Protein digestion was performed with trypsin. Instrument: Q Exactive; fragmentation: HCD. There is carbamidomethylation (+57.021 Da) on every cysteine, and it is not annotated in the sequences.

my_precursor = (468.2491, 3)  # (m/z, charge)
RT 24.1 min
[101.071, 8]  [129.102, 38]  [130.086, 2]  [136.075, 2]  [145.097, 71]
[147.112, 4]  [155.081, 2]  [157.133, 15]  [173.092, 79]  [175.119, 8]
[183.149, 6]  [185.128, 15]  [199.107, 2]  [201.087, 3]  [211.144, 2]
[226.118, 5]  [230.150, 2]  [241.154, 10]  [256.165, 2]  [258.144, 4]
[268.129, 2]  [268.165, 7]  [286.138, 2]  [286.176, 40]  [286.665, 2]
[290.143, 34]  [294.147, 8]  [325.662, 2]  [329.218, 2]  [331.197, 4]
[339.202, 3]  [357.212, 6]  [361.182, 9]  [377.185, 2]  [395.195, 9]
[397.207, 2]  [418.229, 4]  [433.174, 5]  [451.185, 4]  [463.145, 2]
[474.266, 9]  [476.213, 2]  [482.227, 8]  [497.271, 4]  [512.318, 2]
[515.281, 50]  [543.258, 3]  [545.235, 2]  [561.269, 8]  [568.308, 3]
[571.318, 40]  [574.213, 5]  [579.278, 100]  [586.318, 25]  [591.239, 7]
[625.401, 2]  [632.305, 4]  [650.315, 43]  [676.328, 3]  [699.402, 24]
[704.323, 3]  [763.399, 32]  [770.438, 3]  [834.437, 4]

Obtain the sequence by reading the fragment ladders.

In neutral form, the 3+ precursor at m/z 468.2491 has a mass of 1401.725 Da.

y ions in order from the C-terminus, measured from water plus a proton (19.018):
y1 175.119: +156.101 = R
y2 290.143: +115.024 = D
y3 361.182: +71.039 = A
y4 474.266: +113.084 = L/I
y5 571.318: +97.052 = P
Delta (MH+ - last y): 831.41 = an unread stretch

b series read N-terminus first; origin at a proton (1.007):
b2 258.144: +257.137 = perhaps E + K, or R + T (order unknown)
b 476.213: +218.069 = perhaps A + M(+15.99), or M + S (order unknown)
b 591.239: +115.026 = D
b 704.323: +113.084 = L/I

Joining the ladders at b 704.323 and y 571.318: 128.10 = K

These steps get as far as {257.137}{218.069}DLKPLADR, leaving the gaps open. L = Leu or Ile.

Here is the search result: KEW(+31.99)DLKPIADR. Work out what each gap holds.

- KE: calculated 257.138, observed 257.137
- W(+31.99): calculated 218.069, observed 218.069
Calculated mass 1401.725 Da; observed 1401.725 Da.

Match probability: 90%
Ion assignments: y1 175.119; a2 230.150; b2 258.144; y2 290.143; y3 361.182; y4 474.266; b3 476.213; y5 571.318; b4-NH3 574.213; b4 591.239; a5 676.328; b5 704.323